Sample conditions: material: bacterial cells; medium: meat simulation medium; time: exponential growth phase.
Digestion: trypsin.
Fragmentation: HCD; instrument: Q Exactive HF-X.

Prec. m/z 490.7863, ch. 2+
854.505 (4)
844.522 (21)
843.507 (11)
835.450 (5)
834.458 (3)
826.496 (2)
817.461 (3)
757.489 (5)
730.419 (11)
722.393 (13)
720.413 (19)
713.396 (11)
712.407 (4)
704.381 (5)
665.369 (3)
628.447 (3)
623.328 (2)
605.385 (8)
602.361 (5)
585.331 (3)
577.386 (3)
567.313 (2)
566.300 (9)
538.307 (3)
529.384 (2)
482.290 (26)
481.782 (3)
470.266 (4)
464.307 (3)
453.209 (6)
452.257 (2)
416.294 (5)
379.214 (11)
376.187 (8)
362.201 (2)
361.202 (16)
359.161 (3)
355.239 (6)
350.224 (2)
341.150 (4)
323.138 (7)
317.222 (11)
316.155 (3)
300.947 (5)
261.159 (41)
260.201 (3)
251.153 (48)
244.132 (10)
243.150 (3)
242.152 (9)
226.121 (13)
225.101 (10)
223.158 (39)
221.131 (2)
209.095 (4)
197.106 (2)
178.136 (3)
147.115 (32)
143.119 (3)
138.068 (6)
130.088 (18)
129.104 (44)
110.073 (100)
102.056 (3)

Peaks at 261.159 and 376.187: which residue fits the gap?
The interval measures 115.028 and matches aspartate (D), residue mass 115.027.

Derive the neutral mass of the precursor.
Applying (m/z − 1.00728) × 2 yields 979.558 Da.

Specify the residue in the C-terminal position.
That is lysine (K).

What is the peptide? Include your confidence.
HLQLLDNK
Confidence: 0.99

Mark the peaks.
{"imm H": 110.073, "y1-H2O+": 129.104, "y1-NH3+": 130.088, "y1+": 147.115, "a2+": 223.158, "internal LQ": 242.152, "y2-H2O+": 243.150, "y2-NH3+": 244.132, "b2+": 251.153, "y2+": 261.159, "internal LQL": 355.239, "y3-NH3+": 359.161, "b3-H2O+": 361.202, "y3+": 376.187, "b3+": 379.214, "internal QLLD": 470.266, "p-H2O++": 481.782, "a5+": 577.386, "y5-NH3+": 585.331, "y5+": 602.361, "b5+": 605.385, "y6-H2O+": 712.407, "y6-NH3+": 713.396, "b6+": 720.413, "y6+": 730.419, "b7+": 834.458, "y7+": 843.507}
Probably co-isolated: HSEVLVGIK [z=2] - b2+ 225.101, y2+ 260.201, y3+ 317.222, y4+ 416.294, b5+ 566.300, y6+ 628.447, b6+ 665.369, b7+ 722.393, y7+ 757.489, y8+ 844.522